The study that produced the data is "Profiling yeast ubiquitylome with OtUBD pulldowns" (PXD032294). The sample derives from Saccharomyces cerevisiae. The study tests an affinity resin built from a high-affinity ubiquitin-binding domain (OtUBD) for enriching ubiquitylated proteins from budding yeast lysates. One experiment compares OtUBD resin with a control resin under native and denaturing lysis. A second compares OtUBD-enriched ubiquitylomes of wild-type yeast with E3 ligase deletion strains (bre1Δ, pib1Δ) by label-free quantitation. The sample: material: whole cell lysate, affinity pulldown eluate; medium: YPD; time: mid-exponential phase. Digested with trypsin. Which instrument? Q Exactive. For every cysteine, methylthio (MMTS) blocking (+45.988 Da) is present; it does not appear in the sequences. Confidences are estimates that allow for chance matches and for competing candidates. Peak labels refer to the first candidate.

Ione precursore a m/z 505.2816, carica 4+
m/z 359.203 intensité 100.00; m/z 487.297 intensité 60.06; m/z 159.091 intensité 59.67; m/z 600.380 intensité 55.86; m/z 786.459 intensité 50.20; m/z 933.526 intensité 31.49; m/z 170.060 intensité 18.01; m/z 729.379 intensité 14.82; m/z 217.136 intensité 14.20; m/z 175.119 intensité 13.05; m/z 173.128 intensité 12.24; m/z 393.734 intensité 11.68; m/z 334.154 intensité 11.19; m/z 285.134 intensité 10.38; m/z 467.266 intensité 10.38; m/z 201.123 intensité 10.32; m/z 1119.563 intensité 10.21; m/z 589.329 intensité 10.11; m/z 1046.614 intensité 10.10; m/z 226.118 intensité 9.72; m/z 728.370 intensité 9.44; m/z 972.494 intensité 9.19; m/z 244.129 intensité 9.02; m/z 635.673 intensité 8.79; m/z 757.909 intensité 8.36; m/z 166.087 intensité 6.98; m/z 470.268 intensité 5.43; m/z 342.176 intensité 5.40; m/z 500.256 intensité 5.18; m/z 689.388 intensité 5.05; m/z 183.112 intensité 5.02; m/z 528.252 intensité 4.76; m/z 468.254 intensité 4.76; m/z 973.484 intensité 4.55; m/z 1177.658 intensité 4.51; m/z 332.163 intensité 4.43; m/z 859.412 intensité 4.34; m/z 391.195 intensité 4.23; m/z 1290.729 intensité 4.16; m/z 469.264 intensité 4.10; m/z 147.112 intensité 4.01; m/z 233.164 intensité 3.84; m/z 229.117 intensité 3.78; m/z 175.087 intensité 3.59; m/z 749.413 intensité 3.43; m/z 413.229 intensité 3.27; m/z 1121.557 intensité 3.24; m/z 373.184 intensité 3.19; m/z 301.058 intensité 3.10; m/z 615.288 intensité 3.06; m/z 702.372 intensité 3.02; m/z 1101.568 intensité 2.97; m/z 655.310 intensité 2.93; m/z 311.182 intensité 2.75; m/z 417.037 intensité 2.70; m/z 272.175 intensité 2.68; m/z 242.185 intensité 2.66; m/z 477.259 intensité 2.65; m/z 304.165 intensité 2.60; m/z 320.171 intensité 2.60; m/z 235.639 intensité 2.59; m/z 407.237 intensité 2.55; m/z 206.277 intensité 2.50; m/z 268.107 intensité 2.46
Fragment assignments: 175.119 [y1] | 359.203 [y3] | 487.297 [y4] | 600.380 [y5] | 786.459 [y6] | 393.734 [y6 2+] | 933.526 [y7] | 467.266 [y7 2+] | 1046.614 [y8] | 1177.658 [y9] | 589.329 [y9 2+] | 1290.729 [y10] | 689.388 [y11 2+] | 757.909 [y12 2+] | 635.673 [y15 3+] | 229.117 [b2] | 728.370 [b6] | 972.494 [b8] | 342.176 [y3-NH3] | 470.268 [y4-NH3] | 235.639 [y4-NH3 2+] | 244.129 [b4-NH3 2+] | 201.123 [a2] | 242.185 [int(LK)] | 285.134 [int(FH)] | 332.163 [int(SIM)] | 334.154 [int(FW)] | 391.195 [int(DKF)] | 413.229 [int(KFH)] | 500.256 [int(KFHS)] | 528.252 [int(DKFH)] | 159.091 [imm. W]
Top hit: IDKFHSIMLFWLKPSR
Assignment confidence: 0.99
Close rivals: none close
Formula: C97H148N24O21S
Mass error: +0.1 ppm
Explained intensity: 76%
Bond coverage: 13 of 15
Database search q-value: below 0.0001
Precursor neutral mass: 2017.097 Da
Residues the ladder does not order: K3-F4, P14-S15